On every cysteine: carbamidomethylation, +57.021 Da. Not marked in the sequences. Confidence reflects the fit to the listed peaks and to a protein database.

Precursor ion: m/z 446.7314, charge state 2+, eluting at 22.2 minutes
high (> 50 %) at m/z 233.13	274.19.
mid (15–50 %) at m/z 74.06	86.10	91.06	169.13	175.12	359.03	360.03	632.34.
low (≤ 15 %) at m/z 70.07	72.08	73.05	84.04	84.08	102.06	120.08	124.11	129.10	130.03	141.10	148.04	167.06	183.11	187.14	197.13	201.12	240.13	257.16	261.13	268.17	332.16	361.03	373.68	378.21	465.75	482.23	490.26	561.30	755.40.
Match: M[+15.9949]IAATDVR
Assignment confidence: very strong, 99%
Also possible: n/a
Chemical formula: C36H65N11O13S | Monoisotopic mass: 891.4484 Da | Precursor error: -0.2 ppm | Matched intensity: 59% | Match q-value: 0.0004 | Protein: Eukaryotic translation initiation factor 3 subunit 8 (LMXM_36_6980, E9AUD5) | Species: Leishmania mexicana | Residues the ladder does not order: M1-I2, T5-D6
Peak identities: 274.19: y2, 233.13: a2, 632.34: y6, 74.06: immonium T, 175.12: y1, 86.10: immonium L/I, 72.08: immonium V, 561.30: y5, 332.16: b3, 261.13: b2, 268.17: b3-CH4SO, 257.16: y2-NH3, 490.26: y4, 197.13: b2-CH4SO

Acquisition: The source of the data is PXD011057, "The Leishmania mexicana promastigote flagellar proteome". The biological material was derived from Leishmania mexicana MHOM/GT/2001/U1103. The proteins underwent trypsin digestion. Run on Q Exactive.